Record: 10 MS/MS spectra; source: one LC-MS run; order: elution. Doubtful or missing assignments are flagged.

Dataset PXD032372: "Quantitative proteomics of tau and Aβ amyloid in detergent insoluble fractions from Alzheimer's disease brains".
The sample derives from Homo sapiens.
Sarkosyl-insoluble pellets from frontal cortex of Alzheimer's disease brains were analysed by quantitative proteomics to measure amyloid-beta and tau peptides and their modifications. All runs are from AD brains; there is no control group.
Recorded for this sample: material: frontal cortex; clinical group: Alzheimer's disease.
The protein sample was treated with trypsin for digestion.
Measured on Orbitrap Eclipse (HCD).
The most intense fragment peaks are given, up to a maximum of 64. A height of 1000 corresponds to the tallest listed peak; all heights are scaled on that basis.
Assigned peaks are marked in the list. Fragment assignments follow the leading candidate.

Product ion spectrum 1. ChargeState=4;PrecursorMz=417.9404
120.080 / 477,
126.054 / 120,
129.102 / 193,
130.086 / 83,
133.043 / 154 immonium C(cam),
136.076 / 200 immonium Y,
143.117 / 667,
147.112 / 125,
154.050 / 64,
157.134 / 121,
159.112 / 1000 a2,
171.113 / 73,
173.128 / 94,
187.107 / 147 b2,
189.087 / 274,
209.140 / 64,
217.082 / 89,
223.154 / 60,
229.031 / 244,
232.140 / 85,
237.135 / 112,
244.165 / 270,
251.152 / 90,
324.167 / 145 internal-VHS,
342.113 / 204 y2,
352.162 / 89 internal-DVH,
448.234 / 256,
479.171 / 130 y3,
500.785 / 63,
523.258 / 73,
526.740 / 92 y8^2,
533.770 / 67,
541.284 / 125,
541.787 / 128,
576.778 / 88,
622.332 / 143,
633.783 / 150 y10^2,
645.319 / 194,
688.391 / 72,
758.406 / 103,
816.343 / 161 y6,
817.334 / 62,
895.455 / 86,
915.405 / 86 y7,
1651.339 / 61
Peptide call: SVSEDVHVHSLHC[Carbamidomethyl]Y, 99%
Share of listed intensity explained: 35% | Bond coverage: 7 of 13 | Measured neutral mass: 1667.732 Da | Order taken from the database: S1-V2, S3-E4, D5-V6, H9-L11, C13-Y14

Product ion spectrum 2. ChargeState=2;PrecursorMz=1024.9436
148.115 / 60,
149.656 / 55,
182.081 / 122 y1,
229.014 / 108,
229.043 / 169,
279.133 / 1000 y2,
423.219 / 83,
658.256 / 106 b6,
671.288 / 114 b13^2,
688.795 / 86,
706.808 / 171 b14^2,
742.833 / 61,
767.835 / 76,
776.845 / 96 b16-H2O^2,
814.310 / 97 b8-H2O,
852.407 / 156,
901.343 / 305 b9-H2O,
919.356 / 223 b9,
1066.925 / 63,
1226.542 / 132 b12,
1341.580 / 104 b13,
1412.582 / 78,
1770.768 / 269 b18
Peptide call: TATC[Carbamidomethyl]HSSSSPPIDAASAEPY, 90%
Share of listed intensity explained: 73% | Bond coverage: 7 of 19 | Measured neutral mass: 2047.873 Da | Order taken from the database: T1-S6, P10-I12, A15-E18

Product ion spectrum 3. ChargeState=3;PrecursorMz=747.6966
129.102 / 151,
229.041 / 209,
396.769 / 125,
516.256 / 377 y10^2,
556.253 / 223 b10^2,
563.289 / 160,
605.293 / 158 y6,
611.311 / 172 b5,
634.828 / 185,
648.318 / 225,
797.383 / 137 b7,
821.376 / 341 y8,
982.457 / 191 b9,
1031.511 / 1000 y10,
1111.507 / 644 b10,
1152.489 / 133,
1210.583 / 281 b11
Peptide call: DRPLEADGQEVPLDTSGSQAR, 90%
Share of listed intensity explained: 75% | Bond coverage: 7 of 20 | Measured neutral mass: 2240.068 Da | Order taken from the database: D1-E5, A6-D7, G8-Q9, P12-L13, D14-T15, S16-R21

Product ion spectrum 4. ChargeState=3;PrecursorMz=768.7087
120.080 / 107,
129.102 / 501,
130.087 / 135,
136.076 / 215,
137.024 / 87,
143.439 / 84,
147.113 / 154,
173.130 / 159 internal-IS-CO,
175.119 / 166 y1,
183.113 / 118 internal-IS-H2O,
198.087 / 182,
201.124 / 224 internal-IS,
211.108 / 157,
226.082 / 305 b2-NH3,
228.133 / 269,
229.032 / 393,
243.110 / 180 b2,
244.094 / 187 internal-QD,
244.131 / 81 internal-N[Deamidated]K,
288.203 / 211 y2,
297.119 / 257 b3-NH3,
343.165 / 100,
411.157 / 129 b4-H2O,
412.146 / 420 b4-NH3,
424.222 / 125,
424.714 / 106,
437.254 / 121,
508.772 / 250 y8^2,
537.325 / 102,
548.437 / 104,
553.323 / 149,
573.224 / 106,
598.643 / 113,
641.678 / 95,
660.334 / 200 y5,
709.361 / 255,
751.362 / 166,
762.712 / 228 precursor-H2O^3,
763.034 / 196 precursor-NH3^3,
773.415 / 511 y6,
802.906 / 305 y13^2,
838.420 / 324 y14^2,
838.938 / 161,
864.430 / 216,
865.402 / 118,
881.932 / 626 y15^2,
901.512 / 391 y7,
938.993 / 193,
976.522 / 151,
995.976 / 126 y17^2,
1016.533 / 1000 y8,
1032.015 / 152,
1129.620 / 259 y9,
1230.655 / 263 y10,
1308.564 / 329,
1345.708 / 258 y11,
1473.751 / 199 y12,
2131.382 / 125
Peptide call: QNADISAMQDTIN[Deamidated]KLENELR, 99%
Share of listed intensity explained: 59% | Bond coverage: 15 of 19 | Measured neutral mass: 2303.104 Da | Order taken from the database: Q1-N2, D4-I5, E16-E18

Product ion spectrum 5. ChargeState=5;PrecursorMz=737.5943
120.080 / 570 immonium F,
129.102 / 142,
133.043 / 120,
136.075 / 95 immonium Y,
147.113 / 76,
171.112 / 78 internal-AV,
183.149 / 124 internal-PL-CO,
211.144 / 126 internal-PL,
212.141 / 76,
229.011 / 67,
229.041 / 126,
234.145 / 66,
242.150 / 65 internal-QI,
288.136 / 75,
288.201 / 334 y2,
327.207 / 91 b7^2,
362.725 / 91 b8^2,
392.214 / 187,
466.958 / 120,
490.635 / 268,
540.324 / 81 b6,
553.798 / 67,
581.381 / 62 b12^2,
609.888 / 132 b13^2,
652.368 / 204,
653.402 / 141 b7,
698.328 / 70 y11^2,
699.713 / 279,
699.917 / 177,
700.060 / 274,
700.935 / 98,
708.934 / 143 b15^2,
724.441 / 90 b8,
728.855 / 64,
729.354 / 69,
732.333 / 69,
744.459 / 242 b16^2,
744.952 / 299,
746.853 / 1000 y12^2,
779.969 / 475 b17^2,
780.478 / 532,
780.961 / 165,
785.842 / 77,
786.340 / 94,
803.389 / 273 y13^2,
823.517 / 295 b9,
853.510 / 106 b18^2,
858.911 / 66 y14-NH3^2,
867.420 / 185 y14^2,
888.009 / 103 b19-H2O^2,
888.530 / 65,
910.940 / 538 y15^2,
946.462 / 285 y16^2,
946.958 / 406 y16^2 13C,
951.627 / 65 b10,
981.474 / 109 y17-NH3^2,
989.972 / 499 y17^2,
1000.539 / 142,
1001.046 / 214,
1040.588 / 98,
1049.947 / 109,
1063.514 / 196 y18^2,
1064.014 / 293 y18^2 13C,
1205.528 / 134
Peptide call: GR[Dimethyl]GGALLAVKPLGPTAAFSASQIPSEREEAQYDLR, 80%
Measured neutral mass: 3682.935 Da

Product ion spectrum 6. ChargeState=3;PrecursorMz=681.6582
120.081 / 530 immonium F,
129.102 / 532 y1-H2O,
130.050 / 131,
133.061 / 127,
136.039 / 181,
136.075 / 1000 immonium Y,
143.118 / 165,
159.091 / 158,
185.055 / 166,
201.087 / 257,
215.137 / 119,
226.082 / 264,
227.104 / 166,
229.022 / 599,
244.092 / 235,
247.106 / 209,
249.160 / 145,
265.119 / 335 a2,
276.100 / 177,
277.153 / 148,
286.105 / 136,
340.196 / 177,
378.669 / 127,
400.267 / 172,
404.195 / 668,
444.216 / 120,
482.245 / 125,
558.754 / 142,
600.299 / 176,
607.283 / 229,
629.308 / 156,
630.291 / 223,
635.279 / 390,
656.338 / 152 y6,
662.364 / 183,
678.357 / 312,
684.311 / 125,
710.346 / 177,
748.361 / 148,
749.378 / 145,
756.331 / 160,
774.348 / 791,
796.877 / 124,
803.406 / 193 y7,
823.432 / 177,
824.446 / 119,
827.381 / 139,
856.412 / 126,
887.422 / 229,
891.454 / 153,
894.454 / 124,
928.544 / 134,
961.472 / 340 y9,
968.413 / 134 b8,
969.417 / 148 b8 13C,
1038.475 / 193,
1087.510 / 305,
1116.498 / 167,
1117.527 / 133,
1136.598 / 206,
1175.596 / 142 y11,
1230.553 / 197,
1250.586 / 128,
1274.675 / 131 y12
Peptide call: EYTDC[Carbamidomethyl]VVTLSAFATEAHK picked at isotope +1, 60%
Measured neutral mass: 2041.953 Da (M+1 peak)

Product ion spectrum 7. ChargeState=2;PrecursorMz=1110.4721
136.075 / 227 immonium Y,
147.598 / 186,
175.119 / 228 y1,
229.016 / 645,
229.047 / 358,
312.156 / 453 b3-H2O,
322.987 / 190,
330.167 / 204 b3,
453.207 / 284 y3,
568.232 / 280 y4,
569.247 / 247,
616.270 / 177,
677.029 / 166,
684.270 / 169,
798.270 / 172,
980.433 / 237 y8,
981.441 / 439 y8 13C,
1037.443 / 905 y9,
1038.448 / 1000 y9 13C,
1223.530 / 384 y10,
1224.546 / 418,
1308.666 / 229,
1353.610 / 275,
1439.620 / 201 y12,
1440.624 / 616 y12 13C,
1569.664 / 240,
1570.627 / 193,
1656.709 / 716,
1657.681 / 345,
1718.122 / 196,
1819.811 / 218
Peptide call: ESLAYSESEWGPSLDDYDR picked at isotope +1, 90%
Share of listed intensity explained: 52% | Bond coverage: 8 of 18 | Measured neutral mass: 2218.930 Da (M+1 peak) | Order taken from the database: E1-L3, A4-E7, S8-E9, P12-D15, Y17-D18

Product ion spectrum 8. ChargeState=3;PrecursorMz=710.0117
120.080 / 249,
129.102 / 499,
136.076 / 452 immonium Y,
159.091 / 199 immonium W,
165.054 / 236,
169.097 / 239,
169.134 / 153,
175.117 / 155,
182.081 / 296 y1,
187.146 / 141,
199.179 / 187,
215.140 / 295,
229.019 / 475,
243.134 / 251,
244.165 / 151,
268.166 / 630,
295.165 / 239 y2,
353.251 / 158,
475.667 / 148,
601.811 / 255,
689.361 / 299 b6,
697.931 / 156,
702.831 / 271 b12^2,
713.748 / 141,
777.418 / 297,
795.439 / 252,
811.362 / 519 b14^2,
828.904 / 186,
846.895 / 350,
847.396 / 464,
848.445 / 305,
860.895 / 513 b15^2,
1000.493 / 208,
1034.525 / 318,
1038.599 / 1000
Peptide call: KDPYGKPVDM[Oxidation]WAC[Carbamidomethyl]GVILY, 75% / KDPYGKPVDMW[Oxidation]AC[Carbamidomethyl]GVILY, 10%
Same sequence; the site is what is uncertain.
Measured neutral mass: 2127.013 Da

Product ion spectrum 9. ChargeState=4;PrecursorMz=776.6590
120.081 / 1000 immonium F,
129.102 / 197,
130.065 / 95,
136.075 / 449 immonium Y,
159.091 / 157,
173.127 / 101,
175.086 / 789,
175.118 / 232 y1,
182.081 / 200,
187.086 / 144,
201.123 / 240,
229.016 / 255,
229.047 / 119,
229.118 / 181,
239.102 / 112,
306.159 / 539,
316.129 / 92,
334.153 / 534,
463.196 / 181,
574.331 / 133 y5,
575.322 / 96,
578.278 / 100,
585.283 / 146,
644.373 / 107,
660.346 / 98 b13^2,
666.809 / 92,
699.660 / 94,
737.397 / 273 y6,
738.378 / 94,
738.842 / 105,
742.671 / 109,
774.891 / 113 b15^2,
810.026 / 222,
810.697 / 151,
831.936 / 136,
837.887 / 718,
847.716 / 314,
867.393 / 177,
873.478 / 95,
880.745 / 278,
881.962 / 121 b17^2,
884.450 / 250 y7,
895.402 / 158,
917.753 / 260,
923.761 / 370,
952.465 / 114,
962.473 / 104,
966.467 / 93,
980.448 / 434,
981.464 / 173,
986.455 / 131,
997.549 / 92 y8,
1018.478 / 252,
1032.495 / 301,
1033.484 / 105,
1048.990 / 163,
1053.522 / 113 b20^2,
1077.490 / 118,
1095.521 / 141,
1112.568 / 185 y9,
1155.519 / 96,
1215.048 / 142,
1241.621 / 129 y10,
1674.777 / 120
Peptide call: LKAPPKPC[Carbamidomethyl]AGNQGTQITVEDLFYNIATR picked at isotope +1, 90%
Share of listed intensity explained: 24% | Bond coverage: 10 of 27 | Measured neutral mass: 3102.607 Da (M+1 peak) | Order taken from the database: L1-G13, T14-Q15, I16-T17, N24-T27

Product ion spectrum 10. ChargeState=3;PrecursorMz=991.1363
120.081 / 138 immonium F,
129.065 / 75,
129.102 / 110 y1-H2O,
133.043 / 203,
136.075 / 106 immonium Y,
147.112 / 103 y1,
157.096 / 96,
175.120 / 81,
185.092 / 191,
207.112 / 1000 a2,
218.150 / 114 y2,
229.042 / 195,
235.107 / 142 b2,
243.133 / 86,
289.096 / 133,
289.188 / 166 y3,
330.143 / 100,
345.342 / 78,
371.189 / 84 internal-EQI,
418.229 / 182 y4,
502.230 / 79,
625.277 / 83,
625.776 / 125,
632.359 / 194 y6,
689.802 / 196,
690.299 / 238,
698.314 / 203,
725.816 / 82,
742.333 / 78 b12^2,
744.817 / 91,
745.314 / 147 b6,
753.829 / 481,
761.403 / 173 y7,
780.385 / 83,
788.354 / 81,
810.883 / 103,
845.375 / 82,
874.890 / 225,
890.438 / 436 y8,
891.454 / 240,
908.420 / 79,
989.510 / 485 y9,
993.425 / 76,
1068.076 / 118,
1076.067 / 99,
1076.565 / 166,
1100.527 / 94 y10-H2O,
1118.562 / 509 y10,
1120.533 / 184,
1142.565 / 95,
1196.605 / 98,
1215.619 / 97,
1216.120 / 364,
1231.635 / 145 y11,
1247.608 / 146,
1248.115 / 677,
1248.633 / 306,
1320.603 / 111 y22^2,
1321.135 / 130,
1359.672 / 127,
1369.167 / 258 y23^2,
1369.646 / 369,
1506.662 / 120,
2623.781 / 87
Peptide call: SFPSYYTSH[Carbamidomethyl]VQEEQIEVEETIEAAK, 25% / SFPSYYTSHVQE[Carbamidomethyl]EQIEVEETIEAAK, 10%
Same sequence; the site is what is uncertain.
Measured neutral mass: 2970.387 Da